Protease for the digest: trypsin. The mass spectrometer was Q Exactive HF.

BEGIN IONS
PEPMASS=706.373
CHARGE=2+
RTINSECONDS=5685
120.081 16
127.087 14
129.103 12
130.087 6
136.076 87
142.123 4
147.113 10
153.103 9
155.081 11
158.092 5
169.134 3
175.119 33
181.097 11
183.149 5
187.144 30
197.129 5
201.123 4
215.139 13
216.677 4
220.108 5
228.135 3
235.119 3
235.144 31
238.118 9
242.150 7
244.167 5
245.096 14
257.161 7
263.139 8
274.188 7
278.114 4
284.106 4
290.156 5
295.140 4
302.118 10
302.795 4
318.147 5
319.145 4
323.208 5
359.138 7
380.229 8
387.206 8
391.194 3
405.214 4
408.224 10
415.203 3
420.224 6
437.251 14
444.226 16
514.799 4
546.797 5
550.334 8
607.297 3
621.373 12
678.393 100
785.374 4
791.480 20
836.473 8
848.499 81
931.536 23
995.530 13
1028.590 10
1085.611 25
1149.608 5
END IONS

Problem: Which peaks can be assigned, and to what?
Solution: 127.087 -> GP-CO internal; 136.076 -> imm. Y; 155.081 -> GP internal; 158.092 -> y1-NH3; 175.119 -> y1; 228.135 -> GIG internal; 235.144 -> a2; 242.150 -> IGA internal; 245.096 -> PM(ox) internal; 257.161 -> y2-NH3; 263.139 -> b2; 274.188 -> y2; 302.118 -> GPM(ox) internal; 318.147 -> YGP internal; 359.138 -> GPM(ox)G internal; 405.214 -> GALY internal; 415.203 -> PM(ox)GI internal; 420.224 -> y3-NH3; 437.251 -> y3; 514.799 -> y10-CH4SO²⁺; 546.797 -> y10²⁺; 550.334 -> y4; 621.373 -> y5; 678.393 -> y6; 791.480 -> y7; 848.499 -> y8; 931.536 -> y9-CH4SO; 995.530 -> y9; 1028.590 -> y10-CH4SO; 1085.611 -> y11-CH4SO; 1149.608 -> y11

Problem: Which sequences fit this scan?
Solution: VYGPM(ox)GIGALYVR (confidence 0.99)

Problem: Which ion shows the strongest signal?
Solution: m/z 678.393 is y6: the last 6 residues (GALYVR), charge 1+.

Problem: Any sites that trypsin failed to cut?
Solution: No missed cleavages.